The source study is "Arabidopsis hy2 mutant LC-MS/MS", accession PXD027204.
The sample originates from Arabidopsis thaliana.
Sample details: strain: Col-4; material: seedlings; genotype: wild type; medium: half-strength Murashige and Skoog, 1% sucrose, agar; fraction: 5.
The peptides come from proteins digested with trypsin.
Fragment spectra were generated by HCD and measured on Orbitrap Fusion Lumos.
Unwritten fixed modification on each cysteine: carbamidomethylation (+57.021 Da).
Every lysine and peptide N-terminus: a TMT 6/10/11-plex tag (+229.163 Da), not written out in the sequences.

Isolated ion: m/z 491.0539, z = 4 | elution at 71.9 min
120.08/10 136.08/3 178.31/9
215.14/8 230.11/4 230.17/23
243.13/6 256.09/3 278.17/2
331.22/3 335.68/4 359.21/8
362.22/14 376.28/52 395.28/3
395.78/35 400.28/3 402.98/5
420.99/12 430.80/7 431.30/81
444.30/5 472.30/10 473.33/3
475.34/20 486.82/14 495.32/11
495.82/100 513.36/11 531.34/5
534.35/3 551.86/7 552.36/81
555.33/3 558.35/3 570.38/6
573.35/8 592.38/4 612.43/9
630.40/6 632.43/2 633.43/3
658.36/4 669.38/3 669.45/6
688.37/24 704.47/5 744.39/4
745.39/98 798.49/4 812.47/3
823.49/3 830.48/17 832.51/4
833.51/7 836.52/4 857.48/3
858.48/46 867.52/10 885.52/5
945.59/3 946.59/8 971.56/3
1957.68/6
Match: ELTN[+0.9840]GILEAGKK
Assignment confidence: 98%
Molecular formula: C79[13C]12H156N17[15N]3O26; Share of listed intensity explained: 71%; Backbone bonds with an ion: 10 of 11
Identified fragments: {"y5^2+": 495.82, "b5": 745.39, "y4^2+": 431.30, "y6^2+": 552.36, "y1": 376.28, "b6": 858.48, "y3^2+": 395.78, "b4": 688.37, "cleaved tag": 230.17, "a6": 830.48, "y5-H2O^2+": 486.82, "b2": 472.30, "int LT": 215.14, "b1": 359.21, "b3": 573.35, "int LE": 243.13, "a2": 444.30, "b3-H2O": 555.33, "b7": 971.56, "a1": 331.22}